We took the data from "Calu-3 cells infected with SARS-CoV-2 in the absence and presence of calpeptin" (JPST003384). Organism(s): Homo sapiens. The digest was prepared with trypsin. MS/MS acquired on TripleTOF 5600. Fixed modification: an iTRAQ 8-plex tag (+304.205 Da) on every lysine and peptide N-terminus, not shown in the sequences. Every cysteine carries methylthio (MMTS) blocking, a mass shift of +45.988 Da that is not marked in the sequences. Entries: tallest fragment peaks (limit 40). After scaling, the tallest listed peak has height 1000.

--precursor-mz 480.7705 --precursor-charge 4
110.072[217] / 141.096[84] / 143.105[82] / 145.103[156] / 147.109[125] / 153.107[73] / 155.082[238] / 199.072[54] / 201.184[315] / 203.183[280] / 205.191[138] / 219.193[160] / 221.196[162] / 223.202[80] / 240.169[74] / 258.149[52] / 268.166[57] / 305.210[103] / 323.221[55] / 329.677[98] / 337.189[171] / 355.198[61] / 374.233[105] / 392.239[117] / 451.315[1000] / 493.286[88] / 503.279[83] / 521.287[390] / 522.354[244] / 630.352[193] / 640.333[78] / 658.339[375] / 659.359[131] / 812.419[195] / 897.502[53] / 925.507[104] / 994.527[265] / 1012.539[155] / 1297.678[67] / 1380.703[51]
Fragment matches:
110.07 immonium H
155.08 internal PG
268.17 internal PGL
305.21 tag ion
329.68 b3 2+
355.20 internal PGLS
392.24 b1
451.32 y1
493.29 a2
503.28 b2-H2O
521.29 b2
522.35 y2
630.35 a3
640.33 b3-H2O
658.34 b3
812.42 b5
897.50 a6
925.51 b6
994.53 b7-H2O
1012.54 b7
1297.68 b10
1380.70 b11-H2O
Peptide: SEHPGLSIGDTAK
ID confidence: 0.99
Other candidates: none
Chemical formula: C69[13C]14H138N22[15N]2O27; Precursor mass error: -2.3 ppm; From protein: High mobility group protein B2 (HMGB2, P26583); Organism: Homo sapiens; Order not fixed by the main ion series: P4-G5, I8-D10